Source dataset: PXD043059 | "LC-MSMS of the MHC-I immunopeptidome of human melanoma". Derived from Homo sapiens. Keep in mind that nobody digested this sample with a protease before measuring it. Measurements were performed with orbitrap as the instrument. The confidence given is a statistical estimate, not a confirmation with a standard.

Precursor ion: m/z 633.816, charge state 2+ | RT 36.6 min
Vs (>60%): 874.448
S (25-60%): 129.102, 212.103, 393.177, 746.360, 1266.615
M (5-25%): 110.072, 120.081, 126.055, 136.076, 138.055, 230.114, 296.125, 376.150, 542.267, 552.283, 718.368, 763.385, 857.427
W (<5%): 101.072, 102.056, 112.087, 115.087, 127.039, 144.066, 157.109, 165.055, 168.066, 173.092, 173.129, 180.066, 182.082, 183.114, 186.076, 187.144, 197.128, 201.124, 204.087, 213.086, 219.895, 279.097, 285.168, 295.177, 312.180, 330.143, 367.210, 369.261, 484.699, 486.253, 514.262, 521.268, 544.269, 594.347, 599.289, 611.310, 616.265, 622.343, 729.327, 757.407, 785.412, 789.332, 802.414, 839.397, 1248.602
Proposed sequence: RQQEGFKPNY (confidence 99%)
Modified residues: none | Elemental formula: C56H83N17O17 | Monoisotopic mass: 1265.6153 Da | Share of listed intensity explained: 61% | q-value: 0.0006 | From protein: Paraspeckle component 1 (PSPC1, Q8WXF1) | Species: Homo sapiens | Order taken from the database: R1-Q2, Q3-E4
Peak annotations:
imm Q 101.07
imm E 102.06
imm R-NH3 112.09
imm F 120.08
imm Y 136.08
y1 182.08
int. PN 212.10
y2-NH3 279.10
b2 285.17
y2 296.13
y3-NH3 376.15
y3 393.18
b8²⁺ 486.25
y4 521.27
b4 542.27
b5 599.29
b6-NH3 729.33
b6 746.36
b7-NH3 857.43
b7 874.45
p 1266.62